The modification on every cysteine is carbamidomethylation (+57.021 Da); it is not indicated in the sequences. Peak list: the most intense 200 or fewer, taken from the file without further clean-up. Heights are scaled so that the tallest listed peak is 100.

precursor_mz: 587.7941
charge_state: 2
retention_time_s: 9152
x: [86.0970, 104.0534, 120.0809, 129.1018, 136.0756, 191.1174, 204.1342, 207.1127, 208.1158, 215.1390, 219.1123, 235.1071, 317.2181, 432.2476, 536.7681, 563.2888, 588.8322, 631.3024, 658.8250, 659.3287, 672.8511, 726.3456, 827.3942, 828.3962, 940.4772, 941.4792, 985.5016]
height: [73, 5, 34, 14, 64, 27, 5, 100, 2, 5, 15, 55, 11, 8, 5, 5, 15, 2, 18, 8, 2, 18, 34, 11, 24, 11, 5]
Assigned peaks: y2 +GK (204.1342); y3 +L (317.2181); y4 +D (432.2476); y5 +M (563.2888); y6 +Y (726.3456); y7 +T (827.3942); y8 +L (940.4772); b2 +AY (235.1071); y1-H2O (129.1018); a2 (207.1127); internal LT (215.1390); imm L/I (86.0970); imm M (104.0534); imm Y (136.0756); a2 isotope (208.1158); y7 isotope (828.3962); y8 isotope (941.4792)
Proposed peptides: {"AYLTYMDLGK": "secure, 99%"}
Monoisotopic mass: 1173.5740 Da
Precursor error: -0.3 ppm
Matched intensity: 77%
Bonds covered: 7 of 9
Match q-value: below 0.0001
Protein: N-acetyltransferase domain-containing protein (PP_2323, Q88KG7)
Organism: Pseudomonas putida
Measured neutral mass: 1173.574 Da
Residues whose order the peaks leave open: A1-Y2, G9-K10

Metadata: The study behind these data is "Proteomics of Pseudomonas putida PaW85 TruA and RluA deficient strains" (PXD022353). Species of origin: Pseudomonas putida KT2440. The sample: strain: PaW85 (KT2440 isogenic); material: whole cells; genotype: truA deletion; medium: M9 glucose + casamino acids; time: mid-log phase. Proteins were cut into peptides with trypsin. MS used: LTQ Orbitrap XL.